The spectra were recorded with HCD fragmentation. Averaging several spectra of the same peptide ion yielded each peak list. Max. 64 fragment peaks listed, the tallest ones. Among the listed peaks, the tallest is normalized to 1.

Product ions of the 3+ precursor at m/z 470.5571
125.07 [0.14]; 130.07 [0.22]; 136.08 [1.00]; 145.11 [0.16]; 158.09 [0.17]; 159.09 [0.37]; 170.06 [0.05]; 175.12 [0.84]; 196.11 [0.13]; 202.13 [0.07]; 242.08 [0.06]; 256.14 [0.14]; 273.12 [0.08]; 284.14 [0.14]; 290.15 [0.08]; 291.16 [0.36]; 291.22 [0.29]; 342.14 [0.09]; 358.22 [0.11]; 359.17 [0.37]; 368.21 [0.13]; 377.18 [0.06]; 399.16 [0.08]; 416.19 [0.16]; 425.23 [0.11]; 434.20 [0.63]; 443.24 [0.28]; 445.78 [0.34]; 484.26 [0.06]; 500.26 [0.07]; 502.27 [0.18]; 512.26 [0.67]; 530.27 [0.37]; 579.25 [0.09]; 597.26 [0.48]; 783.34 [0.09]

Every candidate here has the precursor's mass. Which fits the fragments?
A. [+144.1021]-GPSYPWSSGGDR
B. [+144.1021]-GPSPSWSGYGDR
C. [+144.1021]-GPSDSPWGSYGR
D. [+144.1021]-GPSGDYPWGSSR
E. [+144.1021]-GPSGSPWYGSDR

(E)

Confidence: 99%
Identified fragments:
mz,ion
136.08,immonium Y
145.11,tag ion
158.09,y1-NH3
159.09,immonium W
175.12,y1
202.13,b1
256.14,int PW-CO
273.12,y2-NH3
284.14,int PW
290.15,y2
358.22,a3
359.17,y3-H2O
368.21,b3-H2O
377.18,y3
416.19,y4-H2O
425.23,b4-H2O
434.20,y4
443.24,b4
502.27,a5
512.26,b5-H2O
530.27,b5
579.25,y5-H2O
597.26,y5
783.34,y6